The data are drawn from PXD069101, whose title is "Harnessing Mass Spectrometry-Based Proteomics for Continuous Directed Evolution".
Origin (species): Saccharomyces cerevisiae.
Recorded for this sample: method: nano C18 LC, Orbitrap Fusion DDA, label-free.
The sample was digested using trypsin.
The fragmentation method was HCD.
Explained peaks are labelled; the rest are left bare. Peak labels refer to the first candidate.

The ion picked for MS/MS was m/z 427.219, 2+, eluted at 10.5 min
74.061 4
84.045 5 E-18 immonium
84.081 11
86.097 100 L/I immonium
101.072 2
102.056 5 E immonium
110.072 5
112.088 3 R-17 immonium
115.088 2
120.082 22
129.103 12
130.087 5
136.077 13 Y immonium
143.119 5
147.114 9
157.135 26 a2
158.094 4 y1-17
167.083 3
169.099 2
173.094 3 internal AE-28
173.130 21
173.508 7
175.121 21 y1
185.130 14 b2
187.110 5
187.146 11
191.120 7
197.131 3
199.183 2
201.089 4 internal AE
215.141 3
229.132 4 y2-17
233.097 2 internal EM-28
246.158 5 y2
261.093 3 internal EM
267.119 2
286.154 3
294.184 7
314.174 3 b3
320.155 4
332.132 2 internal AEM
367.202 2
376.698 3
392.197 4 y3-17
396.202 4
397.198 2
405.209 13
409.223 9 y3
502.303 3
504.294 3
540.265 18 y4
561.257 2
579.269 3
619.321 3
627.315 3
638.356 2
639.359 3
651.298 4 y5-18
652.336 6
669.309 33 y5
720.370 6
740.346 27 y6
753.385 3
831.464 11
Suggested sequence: LAEMYAR (high, 99%)
Modifications: none
Monoisotopic mass: 852.4164 Da
Backbone bonds with an ion: 6 of 6
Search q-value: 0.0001
Protein match: GTP cyclohydrolase 1 (FOL2, P51601)
Organism: Saccharomyces cerevisiae
Observed mass: 852.423 Da